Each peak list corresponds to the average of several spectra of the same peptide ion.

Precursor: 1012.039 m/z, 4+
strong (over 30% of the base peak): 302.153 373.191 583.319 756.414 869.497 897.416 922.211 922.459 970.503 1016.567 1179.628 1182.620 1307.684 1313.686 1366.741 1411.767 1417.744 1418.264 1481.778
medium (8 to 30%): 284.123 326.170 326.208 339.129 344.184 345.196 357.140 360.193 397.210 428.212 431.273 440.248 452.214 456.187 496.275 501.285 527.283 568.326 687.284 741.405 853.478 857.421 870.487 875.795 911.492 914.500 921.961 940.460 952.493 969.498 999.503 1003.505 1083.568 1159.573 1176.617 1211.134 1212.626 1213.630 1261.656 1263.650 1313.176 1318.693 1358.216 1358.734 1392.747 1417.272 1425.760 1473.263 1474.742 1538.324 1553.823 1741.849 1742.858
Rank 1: GLMAKPDGSIIETPITANFREGLNVLQYFISTHGARK (confidence 99%)
Monoisotopic mass: 4044.1255 Da | Intensity explained: 55% | Cleavages seen: 19 of 36 | Taxon: Escherichia coli | Order not fixed by the main ion series: G1-M3, P6-S9, P14-I15, A17-N24, S31-T32, G34-K37
Identified fragments:
y4: 431.273
y5: 568.326
y7: 756.414
y8: 869.497
y9: 1016.567
y10: 1179.628
y11: 1307.684
y21^2: 1211.134
y22^2: 1261.656
y24^2: 1366.741
y24^3: 911.492
y25^2: 1417.272
y26^2: 1481.778
y27^2: 1538.324
b3: 302.153
b4: 373.191
b5: 501.285
b9: 857.421
b10: 970.503
b11: 1083.568
b12: 1212.626
b13: 1313.686
b24^2: 1263.650
b25^2: 1313.176
b25^3: 875.795
y24-17^2: 1358.216
y26-17^2: 1473.263
b10-18: 952.493
a4: 345.196
int. IET-18: 326.170
int. IET: 344.184
int. PDGS: 357.140
y8+i: 870.487
b12+i: 1213.630
y24-17^2+i: 1358.734

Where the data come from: Biological source: Escherichia coli. Fragmentation mode: HCD.